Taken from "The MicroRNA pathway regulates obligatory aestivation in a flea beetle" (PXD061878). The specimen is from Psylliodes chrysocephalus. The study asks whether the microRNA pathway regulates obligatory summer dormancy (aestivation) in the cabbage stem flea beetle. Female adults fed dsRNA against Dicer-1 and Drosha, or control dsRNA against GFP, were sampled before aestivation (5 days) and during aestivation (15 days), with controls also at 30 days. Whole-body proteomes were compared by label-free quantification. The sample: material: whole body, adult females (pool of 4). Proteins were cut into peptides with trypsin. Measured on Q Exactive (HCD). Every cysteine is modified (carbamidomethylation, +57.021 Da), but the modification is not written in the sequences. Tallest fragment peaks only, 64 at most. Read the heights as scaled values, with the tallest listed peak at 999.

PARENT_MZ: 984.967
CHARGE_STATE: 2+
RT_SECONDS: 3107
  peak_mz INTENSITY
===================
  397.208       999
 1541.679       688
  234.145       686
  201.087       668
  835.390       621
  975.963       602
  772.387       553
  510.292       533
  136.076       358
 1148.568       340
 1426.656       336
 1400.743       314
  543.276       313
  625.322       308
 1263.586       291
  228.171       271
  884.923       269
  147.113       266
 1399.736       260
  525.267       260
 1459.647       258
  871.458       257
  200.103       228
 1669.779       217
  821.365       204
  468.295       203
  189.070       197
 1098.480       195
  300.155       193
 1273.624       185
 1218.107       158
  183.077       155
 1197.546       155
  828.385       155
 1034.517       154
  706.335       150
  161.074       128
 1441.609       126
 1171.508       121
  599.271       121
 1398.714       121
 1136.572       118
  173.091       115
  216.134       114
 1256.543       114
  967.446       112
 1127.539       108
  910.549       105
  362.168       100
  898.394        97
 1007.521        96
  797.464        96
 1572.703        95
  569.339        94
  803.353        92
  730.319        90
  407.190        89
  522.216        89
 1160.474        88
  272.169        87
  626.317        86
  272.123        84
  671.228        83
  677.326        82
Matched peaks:
147.113 y1 +K
234.145 y2 +S
397.208 y3 +Y
510.292 y4 +I
625.322 y5 +D
772.387 y6 +F
871.458 y7 +V
1034.517 y8 +Y
1148.568 y9 +N
1263.586 y10 +D
1426.656 y11 +Y
1541.679 y12 +D
1669.779 y13 +K
835.390 y13++
884.923 y14++ +V
201.087 b2 +EA
300.155 b3 +V
543.276 b5 +KD
706.335 b6 +Y
821.365 b7 +D
1098.480 b9 +NY
1197.546 b10 +V
599.271 b10++
1459.647 b12 +FD
730.319 b12++
1572.703 b13 +I
216.134 y2-H2O
183.077 b2-H2O
525.267 b5-H2O
803.353 b7-H2O
1441.609 b12-H2O
173.091 a2
975.963 prec-H2O++
228.171 internal VK
362.168 internal VFD
407.190 internal KDY
522.216 internal KDYD
136.076 Y immonium
Possible identities:
  EAVKDYDNYVFDIYSK (0.99)
Chemical formula: C91H129N19O30 | Theoretical neutral mass: 1967.9153 Da | Cleavages seen: 14 of 15 | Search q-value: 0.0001 | From protein: non-specific serine/threonine protein kinase (PSYICH_LOCUS4557, A0A9P0CR31) | Organism: Psylliodes chrysocephalus | Measured neutral mass: 1967.919 Da | Residues whose order the peaks leave open: E1-A2